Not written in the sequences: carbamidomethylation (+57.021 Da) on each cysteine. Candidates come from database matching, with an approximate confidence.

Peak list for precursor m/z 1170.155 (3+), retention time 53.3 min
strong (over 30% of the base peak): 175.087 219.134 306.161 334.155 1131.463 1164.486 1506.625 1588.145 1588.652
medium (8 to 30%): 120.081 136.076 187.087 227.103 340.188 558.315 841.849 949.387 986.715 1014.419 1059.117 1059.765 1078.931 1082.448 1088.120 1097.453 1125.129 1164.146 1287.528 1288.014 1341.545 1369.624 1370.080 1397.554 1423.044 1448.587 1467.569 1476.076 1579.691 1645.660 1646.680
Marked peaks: imm. F at 120.081, imm. Y at 136.076, y(2) at 219.134, internal-PE at 227.103, a(2) at 306.161, b(2) at 334.155, internal-PEL at 340.188, y(5) at 558.315, b(14) 2+ at 841.849, b(16) 2+ at 949.387, precursor-H2O 3+ at 1164.146, precursor-NH3 3+ at 1164.486, b(24)-NH3 2+ at 1467.569, b(24) 2+ at 1476.076, y(26) 2+ at 1506.625, y(27) 2+ at 1588.145, y(27) 2+ isotope at 1588.652, b(27) 2+ at 1645.660
What it could be:
  FWYGGCGGNENRFHSQEECEKMCSPELTV - low, 60%

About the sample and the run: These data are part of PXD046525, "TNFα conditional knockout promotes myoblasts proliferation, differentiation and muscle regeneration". Source organism: Mus musculus. The study asks how loss of TNFα in muscle affects myoblast differentiation and which proteins in the TNFα pathway change. Primary myoblasts from floxed control and TNFα conditional knockout mice were differentiated for 2 days, and their nuclear and cytoplasmic proteins were profiled separately. Sample details: material: primary myoblasts; genotype: floxed control (Tnf flox); time: 2 days differentiation; extract: nuclear protein fraction. Enzyme used for proteolysis: trypsin. The instrument in this experiment was Orbitrap Exploris 480; ions were fragmented by HCD.